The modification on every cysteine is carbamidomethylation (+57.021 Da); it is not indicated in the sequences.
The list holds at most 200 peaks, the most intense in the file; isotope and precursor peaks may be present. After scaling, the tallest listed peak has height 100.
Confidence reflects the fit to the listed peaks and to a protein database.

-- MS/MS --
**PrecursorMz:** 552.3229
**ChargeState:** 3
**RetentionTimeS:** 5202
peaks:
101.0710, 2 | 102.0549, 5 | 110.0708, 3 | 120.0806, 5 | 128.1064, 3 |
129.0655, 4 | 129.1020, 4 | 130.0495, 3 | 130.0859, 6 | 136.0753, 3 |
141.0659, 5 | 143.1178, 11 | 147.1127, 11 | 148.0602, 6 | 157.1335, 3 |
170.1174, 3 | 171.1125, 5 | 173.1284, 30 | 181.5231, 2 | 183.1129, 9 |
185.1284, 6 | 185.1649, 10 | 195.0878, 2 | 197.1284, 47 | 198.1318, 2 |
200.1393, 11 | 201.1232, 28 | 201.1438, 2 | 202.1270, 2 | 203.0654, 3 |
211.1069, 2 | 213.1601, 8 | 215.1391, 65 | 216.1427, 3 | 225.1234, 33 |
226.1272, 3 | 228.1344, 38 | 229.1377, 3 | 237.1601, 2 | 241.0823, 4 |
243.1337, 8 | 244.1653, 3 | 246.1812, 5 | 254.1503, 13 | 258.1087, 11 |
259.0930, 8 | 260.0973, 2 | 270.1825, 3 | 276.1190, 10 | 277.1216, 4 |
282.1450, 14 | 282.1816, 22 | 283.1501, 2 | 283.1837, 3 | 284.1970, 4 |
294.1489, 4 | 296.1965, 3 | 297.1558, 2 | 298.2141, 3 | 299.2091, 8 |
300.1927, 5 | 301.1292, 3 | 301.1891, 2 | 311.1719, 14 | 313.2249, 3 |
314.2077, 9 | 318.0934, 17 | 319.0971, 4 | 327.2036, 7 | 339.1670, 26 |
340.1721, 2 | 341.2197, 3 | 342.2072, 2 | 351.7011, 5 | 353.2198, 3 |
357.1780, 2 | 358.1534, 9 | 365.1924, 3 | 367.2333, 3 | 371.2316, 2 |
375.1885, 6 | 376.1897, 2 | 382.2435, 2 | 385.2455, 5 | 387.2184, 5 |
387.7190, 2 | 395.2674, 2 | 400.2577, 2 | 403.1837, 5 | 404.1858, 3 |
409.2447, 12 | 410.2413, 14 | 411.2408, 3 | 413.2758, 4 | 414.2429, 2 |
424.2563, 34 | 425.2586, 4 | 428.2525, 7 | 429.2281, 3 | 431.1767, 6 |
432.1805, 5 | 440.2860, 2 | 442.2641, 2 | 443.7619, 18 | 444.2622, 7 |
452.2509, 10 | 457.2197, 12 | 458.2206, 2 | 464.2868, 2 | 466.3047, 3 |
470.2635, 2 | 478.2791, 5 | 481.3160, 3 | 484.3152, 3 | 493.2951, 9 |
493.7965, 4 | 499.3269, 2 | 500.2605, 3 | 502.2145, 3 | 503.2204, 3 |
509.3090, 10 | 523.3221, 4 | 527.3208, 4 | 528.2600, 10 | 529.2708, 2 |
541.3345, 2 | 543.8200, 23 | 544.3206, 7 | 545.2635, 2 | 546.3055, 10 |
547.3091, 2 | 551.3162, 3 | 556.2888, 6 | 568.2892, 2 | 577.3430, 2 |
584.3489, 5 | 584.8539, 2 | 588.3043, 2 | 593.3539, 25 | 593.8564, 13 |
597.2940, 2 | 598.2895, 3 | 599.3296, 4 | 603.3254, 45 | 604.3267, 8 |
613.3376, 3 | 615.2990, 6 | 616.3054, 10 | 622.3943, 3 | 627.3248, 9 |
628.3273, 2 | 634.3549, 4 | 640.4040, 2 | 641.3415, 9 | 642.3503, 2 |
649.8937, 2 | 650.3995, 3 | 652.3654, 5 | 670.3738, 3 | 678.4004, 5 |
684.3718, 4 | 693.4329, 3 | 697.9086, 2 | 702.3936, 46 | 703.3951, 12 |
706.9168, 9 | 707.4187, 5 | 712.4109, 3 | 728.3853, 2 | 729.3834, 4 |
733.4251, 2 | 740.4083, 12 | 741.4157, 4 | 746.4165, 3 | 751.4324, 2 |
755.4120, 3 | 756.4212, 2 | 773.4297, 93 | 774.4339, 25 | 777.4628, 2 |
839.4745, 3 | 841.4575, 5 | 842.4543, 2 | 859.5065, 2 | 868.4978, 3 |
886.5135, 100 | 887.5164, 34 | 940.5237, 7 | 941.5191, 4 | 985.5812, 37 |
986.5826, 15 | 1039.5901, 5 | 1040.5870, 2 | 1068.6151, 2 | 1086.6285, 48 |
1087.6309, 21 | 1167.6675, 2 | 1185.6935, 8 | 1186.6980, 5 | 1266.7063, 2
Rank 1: ELGGIVTVLAVGHYVK
Posterior probability: 99%
Mods: none
Precursor error: +0.9 ppm
Cleavages seen: 15 of 15
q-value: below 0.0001
From protein: Microneme protein MIC2 (MIC2, S8F9G8)
Order not fixed by the main ion series: none
Interpreted peaks:
  102.05 a1
  110.07 immonium H
  129.10 y1-H2O
  130.09 y1-NH3
  136.08 immonium Y
  143.12 internal-LG-CO
  147.11 y1
  157.13 internal-LA-CO
  171.11 internal-LG
  173.13 internal-VT-CO
  183.11 internal-VT-H2O
  185.13 internal-LA
  185.16 internal-IV-CO
  195.09 internal-GH
  201.12 internal-VT
  202.13 internal-VT M+1
  213.16 internal-IV
  215.14 a2
  216.14 a2 M+1
  225.12 b2-H2O
  226.13 b2-H2O M+1
  228.13 internal-LGG
  229.14 internal-LGG M+1
  243.13 b2
  246.18 y2
  270.18 internal-GIV
  282.15 b3-H2O
  282.18 internal-VTV-H2O
  283.15 b3-H2O M+1
  283.18 internal-VTV-H2O M+1
  284.20 internal-VLA
  296.20 internal-IVT-H2O
  300.19 internal-VTV
  301.13 internal-HY
  314.21 internal-IVT
  327.20 internal-GGIV
  339.17 b4-H2O
  340.17 b4-H2O M+1
  341.22 internal-LGGI
  351.70 y6 2+
  357.18 b4
  358.15 internal-GHY
  365.19 internal-AVGH
  371.23 internal-GIVT
  385.25 internal-TVLA
  387.22 y7 2+
  387.72 y7 2+ M+1
  409.24 y3
  413.28 internal-IVTV
  442.26 a5
  443.76 y8 2+
  444.26 y8 2+ M+1
  452.25 b5-H2O
  457.22 internal-VGHY
  458.22 internal-VGHY M+1
  470.26 b5
  493.30 y9 2+
  493.80 y9 2+ M+1
  509.31 y15 3+
  543.82 y10 2+
  544.32 y10 2+ M+1
  546.31 y4
  547.31 y4 M+1
  584.35 y11-H2O 2+
  584.85 y11-H2O 2+ M+1
  593.35 y11 2+
  593.86 y11 2+ M+1
  603.33 y5
  604.33 y5 M+1
  649.89 y12 2+
  652.37 b7-H2O
  670.37 b7
  678.40 y13 2+
  697.91 y14-H2O 2+
  702.39 y6
  703.40 y6 M+1
  706.92 y14 2+
  707.42 y14 2+ M+1
  751.43 b8-H2O
  773.43 y7
  774.43 y7 M+1
  886.51 y8
  887.52 y8 M+1
  985.58 y9
  986.58 y9 M+1
  1068.62 y10-H2O
  1086.63 y10
  1087.63 y10 M+1
  1185.69 y11
  1186.70 y11 M+1
Another precursor seems to contribute: SDDLIAIVQE [z=2] - y1 148.06, b2 203.07, y2 276.12, b3 318.09, y3 375.19, b4 431.18, b6 615.30, b7 728.39

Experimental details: Sample source (organism): Toxoplasma gondii ME49. Experimental condition: strain: ME49; extract: in-gel tryptic digest. Protein digestion was performed with trypsin. Spectra were acquired on Orbitrap Eclipse.